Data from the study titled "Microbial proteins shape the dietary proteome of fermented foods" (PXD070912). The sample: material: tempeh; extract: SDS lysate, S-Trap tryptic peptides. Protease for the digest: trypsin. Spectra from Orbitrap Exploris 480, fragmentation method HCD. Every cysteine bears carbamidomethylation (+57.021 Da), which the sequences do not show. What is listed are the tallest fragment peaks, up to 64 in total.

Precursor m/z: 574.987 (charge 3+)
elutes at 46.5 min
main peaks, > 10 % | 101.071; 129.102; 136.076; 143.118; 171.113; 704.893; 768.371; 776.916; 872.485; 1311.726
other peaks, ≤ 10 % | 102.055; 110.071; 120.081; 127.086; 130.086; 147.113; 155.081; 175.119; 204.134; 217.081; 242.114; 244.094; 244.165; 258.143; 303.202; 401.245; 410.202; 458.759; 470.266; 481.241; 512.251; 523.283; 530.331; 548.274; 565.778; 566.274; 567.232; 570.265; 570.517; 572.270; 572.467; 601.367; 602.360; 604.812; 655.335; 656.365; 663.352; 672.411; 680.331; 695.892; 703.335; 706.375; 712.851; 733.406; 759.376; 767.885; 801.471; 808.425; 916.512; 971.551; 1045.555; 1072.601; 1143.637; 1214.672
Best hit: AVSGPPAATVAEAAGTKPK
Estimated confidence: 99%
PTMs: none
Elemental formula: C75H127N21O25
Monoisotopic mass: 1721.9312 Da
Cleavages seen: 14 of 18
Specificity: one end was not made by the enzyme
Order taken from the database: A1-V2, A11-E12, G15-K17
Assignments:
147.113	y1
244.165	y2
530.331	y5
601.367	y6
672.411	y7
872.485	y9
971.551	y10
1072.601	y11
1143.637	y12
1214.672	y13
1311.726	y14
656.365	y14(2+)
704.893	y15(2+)
733.406	y16(2+)
776.916	y17(2+)
171.113	b2
258.143	b3
129.102	y1-18
130.086	y1-17
695.892	y15-18(2+)
143.118	a2
127.086	internal GP-28
155.081	internal GP
242.114	internal SGP
102.055	E immonium